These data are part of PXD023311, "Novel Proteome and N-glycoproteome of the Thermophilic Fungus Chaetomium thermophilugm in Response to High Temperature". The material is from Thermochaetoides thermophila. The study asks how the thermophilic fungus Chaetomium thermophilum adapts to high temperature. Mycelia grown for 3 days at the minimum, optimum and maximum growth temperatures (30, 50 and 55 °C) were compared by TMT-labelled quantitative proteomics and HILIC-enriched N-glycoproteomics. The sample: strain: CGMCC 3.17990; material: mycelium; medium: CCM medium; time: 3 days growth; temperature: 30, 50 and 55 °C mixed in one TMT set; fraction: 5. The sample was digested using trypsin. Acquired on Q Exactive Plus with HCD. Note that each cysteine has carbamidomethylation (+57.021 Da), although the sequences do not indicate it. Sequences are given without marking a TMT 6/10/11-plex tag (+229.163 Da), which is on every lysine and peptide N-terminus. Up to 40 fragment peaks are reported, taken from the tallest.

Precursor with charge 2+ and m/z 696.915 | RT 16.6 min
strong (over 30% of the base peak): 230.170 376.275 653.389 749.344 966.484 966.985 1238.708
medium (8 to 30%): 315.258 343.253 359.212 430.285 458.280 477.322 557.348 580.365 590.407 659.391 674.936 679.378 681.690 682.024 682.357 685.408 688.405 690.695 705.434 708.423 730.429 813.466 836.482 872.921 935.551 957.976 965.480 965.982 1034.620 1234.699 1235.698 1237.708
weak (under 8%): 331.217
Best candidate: EVVQQGFK (99%)
Modifications: only the fixed ones | Molecular formula: C58[13C]8H107N13[15N]2O17 | Theoretical neutral mass: 1391.8178 Da | Intensity explained: 38% | Cleavages seen: 6 of 7 | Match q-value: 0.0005 | Observed mass: 1391.815 Da | Order not fixed by the main ion series: G6-F7
Annotated peaks: whole tag (230.170) | y1 (376.275) | b1 (359.212) | b2 (458.280) | y3 (580.365) | b3 (557.348) | precursor-NH3++ (688.405) | y6 (935.551) | b4 (685.408) | y5 (836.482) | y4 (708.423) | y7 (1034.620) | b5 (813.466) | a2 (430.285) | a1 (331.217)